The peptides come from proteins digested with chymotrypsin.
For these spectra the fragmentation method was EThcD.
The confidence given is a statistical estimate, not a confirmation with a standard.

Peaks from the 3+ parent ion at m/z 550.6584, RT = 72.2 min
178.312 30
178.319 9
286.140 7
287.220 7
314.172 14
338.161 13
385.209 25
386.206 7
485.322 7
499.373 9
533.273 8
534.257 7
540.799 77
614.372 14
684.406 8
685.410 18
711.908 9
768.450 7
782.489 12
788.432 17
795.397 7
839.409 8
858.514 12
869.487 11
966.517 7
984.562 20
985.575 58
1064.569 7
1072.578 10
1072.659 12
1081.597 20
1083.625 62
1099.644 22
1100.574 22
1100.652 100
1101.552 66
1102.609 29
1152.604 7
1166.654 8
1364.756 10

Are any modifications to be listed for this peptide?
No modifications to list.

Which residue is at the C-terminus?
Leucine or isoleucine, L/I.

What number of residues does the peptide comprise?
Residue count: 16.

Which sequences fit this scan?
* IRLVEPGSPAEKAGLL (confidence 0.99)

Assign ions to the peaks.
- c2+, 287.220
- z5+, 485.322
- c4+, 499.373
- c14++, 711.908
- c15++, 768.450
- c7+, 782.489
- z9+, 869.487
- z12+, 1152.604
- c11+, 1166.654
- z14+, 1364.756

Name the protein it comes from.
Na(+)/H(+) exchange regulatory cofactor NHE-RF1 (NHERF1, O14745), residues 39 to 54.

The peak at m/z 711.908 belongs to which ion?
The peak at m/z 711.908 belongs to c14++, i.e. the first 14 residues (IRLVEPGSPAEKAG), charge 2+.